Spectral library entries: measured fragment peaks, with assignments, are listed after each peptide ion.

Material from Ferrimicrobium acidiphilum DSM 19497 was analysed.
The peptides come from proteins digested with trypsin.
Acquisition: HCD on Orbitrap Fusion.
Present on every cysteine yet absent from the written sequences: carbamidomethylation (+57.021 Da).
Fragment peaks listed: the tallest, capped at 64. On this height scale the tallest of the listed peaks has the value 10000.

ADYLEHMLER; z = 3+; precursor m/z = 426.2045
115.086=839
119.049=179
136.075=6665 imm(Y)
141.054=364
141.066=5840
154.232=181
159.076=3906 a2
173.380=289
173.393=3679
175.119=2228 y1
187.071=2756 b2
213.899=239
215.139=543 internal LE-CO
221.103=465
243.134=621 internal LE
249.098=1088 internal EH-H2O
249.159=4172 internal YL-CO
251.102=3665 internal DY-CO
267.108=961 internal EH
269.105=268 internal HM
277.155=1764 internal YL
279.098=2283 internal DY
279.651=227
304.128=260
304.162=1178 y2
343.176=7808 y5²⁺
346.175=392
350.135=337 b3
364.182=301 y8³⁺
376.040=240
380.139=543
380.192=667 internal LEH
392.180=672 internal DYL
398.155=282
398.692=3867 y6-H2O²⁺
407.698=3035 y6²⁺
417.245=2715 y3
446.223=507
446.725=546
447.220=323
464.239=5786 y7²⁺
511.232=425 internal LEHM
515.261=560
536.770=310 y8-H2O²⁺
537.267=639
543.257=504 internal YLEH
545.771=7329 y8²⁺
548.286=7656 y4
594.279=1199 y9-H2O²⁺
594.778=1321 y9-H2O²⁺ M+1
603.285=4861 y9²⁺
640.282=303
652.106=315
658.281=750
674.290=417
685.210=378
685.345=10000 y5
687.335=414
789.322=346
796.376=1005 y6-H2O
814.388=9976 y6
911.169=332
927.472=3162 y7
929.498=296
Posterior probability: 0.99

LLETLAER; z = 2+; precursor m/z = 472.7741
101.595=116
104.451=126
109.270=125
115.707=143
120.869=150
134.436=141
138.076=166
141.306=155
173.384=368
173.402=1088
175.118=352 y1
185.090=189
185.165=281
199.180=4961 a2
208.040=219
215.140=337 internal TL
227.175=1913 b2
243.133=244 internal LE
244.645=303 y4²⁺
309.525=196
326.176=271
375.198=871 y3
488.282=767 y4
589.332=3206 y5
700.363=1173 y6-H2O
718.375=10000 y6
733.372=344
831.459=2150 y7
832.615=217
Posterior probability: 0.99

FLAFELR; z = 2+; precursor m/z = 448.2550
120.071=112
120.081=4434 imm(F)
120.091=111
158.092=108 y1-NH3
163.112=143
173.384=243
173.402=463
175.119=639 y1
177.102=234
187.108=120
205.096=110
219.113=171 internal AF
219.149=593
233.125=103
233.165=4685 a2
247.145=163
261.160=1487 b2
271.177=142 y2-NH3
288.203=1368 y2
332.196=196 b3
348.158=122
364.263=103
403.228=162
417.245=432 y3
420.246=130
429.764=123
456.234=138
465.281=159
513.807=795
534.273=186
535.273=234
564.314=1909 y4
570.347=163
618.322=190 y5-NH3
635.351=10000 y5
647.357=492
648.357=873
659.386=133
747.418=204
748.434=1791 y6
Posterior probability: 0.99